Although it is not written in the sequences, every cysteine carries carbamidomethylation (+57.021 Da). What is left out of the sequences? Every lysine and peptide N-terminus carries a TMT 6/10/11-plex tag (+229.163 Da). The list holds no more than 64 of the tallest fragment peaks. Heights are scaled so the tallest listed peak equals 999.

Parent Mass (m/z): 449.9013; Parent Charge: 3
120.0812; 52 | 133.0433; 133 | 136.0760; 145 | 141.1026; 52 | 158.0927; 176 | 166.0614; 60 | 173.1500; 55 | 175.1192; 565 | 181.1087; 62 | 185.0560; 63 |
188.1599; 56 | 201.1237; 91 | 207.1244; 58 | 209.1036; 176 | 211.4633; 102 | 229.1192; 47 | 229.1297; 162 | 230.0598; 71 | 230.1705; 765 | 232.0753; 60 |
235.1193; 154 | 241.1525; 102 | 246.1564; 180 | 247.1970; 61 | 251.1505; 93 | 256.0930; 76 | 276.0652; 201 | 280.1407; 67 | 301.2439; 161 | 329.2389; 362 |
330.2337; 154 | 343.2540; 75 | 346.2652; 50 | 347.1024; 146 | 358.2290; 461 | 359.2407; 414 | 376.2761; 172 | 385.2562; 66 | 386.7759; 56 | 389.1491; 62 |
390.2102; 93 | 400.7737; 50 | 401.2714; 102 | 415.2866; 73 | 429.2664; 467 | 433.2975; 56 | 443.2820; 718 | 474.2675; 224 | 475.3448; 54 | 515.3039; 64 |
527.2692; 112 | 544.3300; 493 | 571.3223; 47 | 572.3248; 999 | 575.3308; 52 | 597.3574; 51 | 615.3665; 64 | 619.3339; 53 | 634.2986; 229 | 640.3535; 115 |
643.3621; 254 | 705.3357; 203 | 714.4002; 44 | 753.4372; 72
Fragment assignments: y1 (175.1192), y2 (246.1564), y3 (359.2407), y4 (474.2675), y5 (634.2986), y6 (705.3357), b1 (329.2389), b2 (443.2820), b3 (572.3248), b4 (643.3621), b5 (714.4002), y1-NH3 (158.0927), y2-NH3 (229.1297), a1 (301.2439), a2 (415.2866), a3 (544.3300), a4 (615.3665), int. DI-CO (201.1237), int. DI (229.1192), int. AC (232.0753), int. CD (276.0652), int. ACD (347.1024), int. CDI (389.1491), Imm-C(cam) (133.0433), tag ion (230.1705)
Peptide: VNEAACDIAR [0.99]
Elemental formula: C52[13C]4H95N16[15N]O19S; Bond coverage: 9 of 9; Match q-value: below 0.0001; Precursor neutral mass: 1346.682 Da; Residues the ladder does not order: none

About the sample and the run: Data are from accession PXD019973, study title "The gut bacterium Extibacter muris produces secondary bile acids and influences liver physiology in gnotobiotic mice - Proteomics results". Origin (species): Mus musculus. Experimental condition: material: liver. The sample was digested using trypsin. Instrument used: Q Exactive HF.